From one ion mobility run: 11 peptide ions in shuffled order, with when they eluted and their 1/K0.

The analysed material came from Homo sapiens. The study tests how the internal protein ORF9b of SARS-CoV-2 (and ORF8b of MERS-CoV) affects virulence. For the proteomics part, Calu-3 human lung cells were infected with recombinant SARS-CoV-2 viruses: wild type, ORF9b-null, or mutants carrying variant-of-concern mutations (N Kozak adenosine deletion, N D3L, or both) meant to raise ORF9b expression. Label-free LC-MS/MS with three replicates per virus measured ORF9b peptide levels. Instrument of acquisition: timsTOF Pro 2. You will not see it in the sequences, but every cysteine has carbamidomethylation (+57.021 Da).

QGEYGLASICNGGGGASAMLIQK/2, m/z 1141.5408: 41.3 min, 1/K0 1.218
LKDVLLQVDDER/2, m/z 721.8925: 31.6 min, 1/K0 1.015
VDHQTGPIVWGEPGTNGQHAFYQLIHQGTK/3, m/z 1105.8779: 40.2 min, 1/K0 1.119
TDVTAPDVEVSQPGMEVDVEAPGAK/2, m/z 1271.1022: 40.2 min, 1/K0 1.294
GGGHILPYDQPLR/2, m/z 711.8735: 28.7 min, 1/K0 0.975
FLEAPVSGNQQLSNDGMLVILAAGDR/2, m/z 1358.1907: 51.4 min, 1/K0 1.369
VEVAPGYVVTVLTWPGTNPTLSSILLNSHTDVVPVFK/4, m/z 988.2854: 57.2 min, 1/K0 1.036
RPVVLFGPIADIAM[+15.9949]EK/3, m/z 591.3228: 44.3 min, 1/K0 0.812
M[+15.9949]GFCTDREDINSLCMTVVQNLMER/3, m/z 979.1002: 50.0 min, 1/K0 1.050
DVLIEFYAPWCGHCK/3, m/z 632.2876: 46.6 min, 1/K0 0.896
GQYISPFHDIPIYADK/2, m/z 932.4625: 41.1 min, 1/K0 1.140